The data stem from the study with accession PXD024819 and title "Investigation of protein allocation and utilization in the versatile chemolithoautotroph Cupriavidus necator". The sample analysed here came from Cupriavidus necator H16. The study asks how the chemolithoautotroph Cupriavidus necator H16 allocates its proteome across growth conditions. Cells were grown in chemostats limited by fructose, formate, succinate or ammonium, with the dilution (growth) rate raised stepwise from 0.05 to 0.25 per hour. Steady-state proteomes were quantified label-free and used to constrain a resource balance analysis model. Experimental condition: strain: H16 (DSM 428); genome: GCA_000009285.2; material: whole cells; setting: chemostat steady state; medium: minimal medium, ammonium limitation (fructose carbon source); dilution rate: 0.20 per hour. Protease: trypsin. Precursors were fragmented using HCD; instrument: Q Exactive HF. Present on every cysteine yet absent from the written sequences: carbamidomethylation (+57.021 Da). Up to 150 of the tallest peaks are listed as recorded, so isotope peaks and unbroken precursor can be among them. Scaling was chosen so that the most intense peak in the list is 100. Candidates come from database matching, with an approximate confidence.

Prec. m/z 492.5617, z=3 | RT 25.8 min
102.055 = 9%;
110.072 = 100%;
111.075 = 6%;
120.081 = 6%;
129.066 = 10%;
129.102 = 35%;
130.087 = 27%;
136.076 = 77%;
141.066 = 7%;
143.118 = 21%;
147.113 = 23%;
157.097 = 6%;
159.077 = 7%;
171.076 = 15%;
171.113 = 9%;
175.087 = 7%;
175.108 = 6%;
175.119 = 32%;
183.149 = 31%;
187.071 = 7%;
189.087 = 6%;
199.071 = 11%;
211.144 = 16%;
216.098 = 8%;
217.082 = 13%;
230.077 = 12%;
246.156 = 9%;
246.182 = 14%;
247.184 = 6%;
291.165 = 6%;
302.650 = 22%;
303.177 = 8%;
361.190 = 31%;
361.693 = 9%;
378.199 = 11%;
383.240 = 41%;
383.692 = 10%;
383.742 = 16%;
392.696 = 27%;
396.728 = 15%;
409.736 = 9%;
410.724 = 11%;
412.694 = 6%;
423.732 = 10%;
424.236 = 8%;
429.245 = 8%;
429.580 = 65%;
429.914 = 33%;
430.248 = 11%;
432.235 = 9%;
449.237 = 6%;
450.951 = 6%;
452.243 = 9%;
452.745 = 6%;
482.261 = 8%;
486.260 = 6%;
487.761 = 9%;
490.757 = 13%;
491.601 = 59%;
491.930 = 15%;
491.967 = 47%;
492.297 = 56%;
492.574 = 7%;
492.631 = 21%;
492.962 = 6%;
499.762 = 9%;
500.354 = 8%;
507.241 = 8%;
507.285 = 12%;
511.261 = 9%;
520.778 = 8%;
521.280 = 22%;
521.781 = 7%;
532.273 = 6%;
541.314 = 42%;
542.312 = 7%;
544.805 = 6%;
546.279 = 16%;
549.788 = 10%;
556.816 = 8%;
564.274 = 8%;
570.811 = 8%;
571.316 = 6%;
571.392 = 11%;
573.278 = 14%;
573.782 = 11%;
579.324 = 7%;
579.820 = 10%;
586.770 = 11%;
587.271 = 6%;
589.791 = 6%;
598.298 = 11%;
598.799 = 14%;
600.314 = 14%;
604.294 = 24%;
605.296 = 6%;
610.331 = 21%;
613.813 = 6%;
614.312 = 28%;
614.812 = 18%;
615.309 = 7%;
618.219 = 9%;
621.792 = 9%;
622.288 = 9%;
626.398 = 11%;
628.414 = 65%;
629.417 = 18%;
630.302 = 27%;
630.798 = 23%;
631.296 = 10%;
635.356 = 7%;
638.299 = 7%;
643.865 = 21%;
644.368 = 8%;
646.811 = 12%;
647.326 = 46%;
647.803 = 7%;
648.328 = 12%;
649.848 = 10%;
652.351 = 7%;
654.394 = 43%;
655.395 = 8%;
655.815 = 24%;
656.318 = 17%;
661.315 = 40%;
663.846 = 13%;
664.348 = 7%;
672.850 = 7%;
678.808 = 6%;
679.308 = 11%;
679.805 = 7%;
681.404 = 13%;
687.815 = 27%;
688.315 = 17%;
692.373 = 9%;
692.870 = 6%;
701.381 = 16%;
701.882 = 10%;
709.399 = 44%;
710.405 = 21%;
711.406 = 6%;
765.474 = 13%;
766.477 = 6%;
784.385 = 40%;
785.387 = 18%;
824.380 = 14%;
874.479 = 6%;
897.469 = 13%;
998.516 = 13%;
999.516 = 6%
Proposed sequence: TN[Deamidated]NM[Oxidation]TLHTNWAR - 0.85; TNN[Deamidated]M[Oxidation]TLHTNWAR - 0.15
Too few site-determining ions to place the modification firmly.
Calculated monoisotopic mass: 1474.6623 Da; Bonds covered: 11 of 11; Order not fixed by the main ion series: none
Peak identities (top candidate):
mz,ion
175.119,y1
246.156,y2
432.235,y3
546.279,y4
647.326,y5
784.385,y6
392.696,y6^2
897.469,y7
449.237,y7^2
998.516,y8
499.762,y8^2
573.278,y9^2
630.302,y10^2
687.815,y11^2
217.082,b2
383.692,y6-H2O^2
490.757,y8-H2O^2
564.274,y9-H2O^2
598.298,y10-CH4SO^2
621.792,y10-NH3^2
655.815,y11-CH4SO^2
678.808,y11-H2O^2
679.308,y11-NH3^2
199.071,b2-H2O
189.087,a2
110.072,imm H
111.075,imm H M+1
573.782,y9^2 M+1
598.799,y10-CH4SO^2 M+1
622.288,y10-NH3^2 M+1
630.798,y10^2 M+1
631.296,y10^2 M+2
648.328,y5 M+1
656.318,y11-CH4SO^2 M+1
679.805,y11-NH3^2 M+1
688.315,y11^2 M+1
785.387,y6 M+1
999.516,y8 M+1